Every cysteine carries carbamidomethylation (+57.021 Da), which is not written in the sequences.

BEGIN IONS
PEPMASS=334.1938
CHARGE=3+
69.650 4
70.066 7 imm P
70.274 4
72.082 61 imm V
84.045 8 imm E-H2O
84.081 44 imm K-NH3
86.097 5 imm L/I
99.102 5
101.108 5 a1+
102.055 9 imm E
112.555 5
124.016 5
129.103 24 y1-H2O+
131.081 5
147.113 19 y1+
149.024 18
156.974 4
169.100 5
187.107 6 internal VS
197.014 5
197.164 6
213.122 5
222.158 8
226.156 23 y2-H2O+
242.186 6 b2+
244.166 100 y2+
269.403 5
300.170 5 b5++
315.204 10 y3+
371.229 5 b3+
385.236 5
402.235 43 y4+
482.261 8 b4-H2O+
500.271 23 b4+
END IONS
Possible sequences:
1. KLEEVSAPK (high)
Precursor mass error: -0.5 ppm
Matched intensity: 82%
Bond coverage: 7 of 8
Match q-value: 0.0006
From protein: 60S ribosomal protein L6 (BJF96_g4829, A0A2J8C4L0)
Residues: 120-128
Protein's organism: Verticillium dahliae
Precursor neutral mass: 999.560 Da
Residues whose order the peaks leave open: K1-L2

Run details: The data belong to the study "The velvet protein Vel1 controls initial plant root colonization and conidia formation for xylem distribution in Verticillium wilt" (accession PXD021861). The biological source of the sample is Verticillium dahliae JR2. Cleaved with trypsin. Instrument: Q Exactive HF. Fragment peaks have been charge-reduced to 1+ wherever their charge could be determined.